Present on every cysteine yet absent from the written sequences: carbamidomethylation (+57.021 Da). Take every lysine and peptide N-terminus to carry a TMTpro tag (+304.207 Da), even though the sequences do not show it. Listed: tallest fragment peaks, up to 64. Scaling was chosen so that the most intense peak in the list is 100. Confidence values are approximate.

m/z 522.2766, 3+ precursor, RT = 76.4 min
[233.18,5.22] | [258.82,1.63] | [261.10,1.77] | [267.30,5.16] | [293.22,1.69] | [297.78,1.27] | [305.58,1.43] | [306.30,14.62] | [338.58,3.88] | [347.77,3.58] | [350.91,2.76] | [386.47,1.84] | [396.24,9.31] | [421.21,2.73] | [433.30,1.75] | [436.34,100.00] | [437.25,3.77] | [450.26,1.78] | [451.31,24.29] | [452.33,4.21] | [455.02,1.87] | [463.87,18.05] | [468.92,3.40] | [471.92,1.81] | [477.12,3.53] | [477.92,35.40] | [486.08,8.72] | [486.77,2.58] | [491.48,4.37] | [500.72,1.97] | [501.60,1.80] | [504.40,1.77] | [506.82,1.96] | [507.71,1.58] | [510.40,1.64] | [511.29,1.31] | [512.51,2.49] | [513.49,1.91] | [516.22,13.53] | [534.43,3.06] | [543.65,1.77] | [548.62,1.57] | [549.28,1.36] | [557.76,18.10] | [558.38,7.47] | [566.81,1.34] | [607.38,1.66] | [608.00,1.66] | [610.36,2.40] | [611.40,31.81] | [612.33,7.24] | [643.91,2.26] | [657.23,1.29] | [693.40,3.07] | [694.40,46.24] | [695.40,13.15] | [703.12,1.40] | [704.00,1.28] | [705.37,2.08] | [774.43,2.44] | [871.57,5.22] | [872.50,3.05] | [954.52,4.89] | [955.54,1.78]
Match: QTCPYCK [99%]
Mods: only the fixed ones
Elemental formula: C55[13C]14H111N13[15N]4O19S2
Theoretical neutral mass: 1563.8035 Da
Explained intensity: 70%
Order not shown by the fragments: Q1-T2
Interpreted peaks: 306.30 -> y2^2+, 396.24 -> b4^2+, 436.34 -> y4^2+, 451.31 -> y1, 452.33 -> y1 isotope, 468.92 -> b5-18^2+, 477.92 -> b5^2+, 534.43 -> b2, 557.76 -> b6^2+, 611.40 -> y2, 612.33 -> y2 isotope, 694.40 -> b3, 695.40 -> b3 isotope, 774.43 -> y3, 871.57 -> y4, 872.50 -> y4 isotope, 954.52 -> b5, 955.54 -> b5 isotope

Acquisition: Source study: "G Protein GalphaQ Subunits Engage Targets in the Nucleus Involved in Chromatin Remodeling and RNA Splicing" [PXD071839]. Source species: Homo sapiens. Recorded for this sample: strain: HEK293A; material: cells; extract: streptavidin pulldown of biotinylated proteins; multiplexed conditions: Galphaq(Q209L)-TurboID, Galphaq(wild type)-TurboID, TurboID-CaaX control. Protein cleavage by trypsin. Spectra were recorded on Orbitrap Fusion using CID fragmentation. MS2 resolution: low (0.5 m/z tolerance).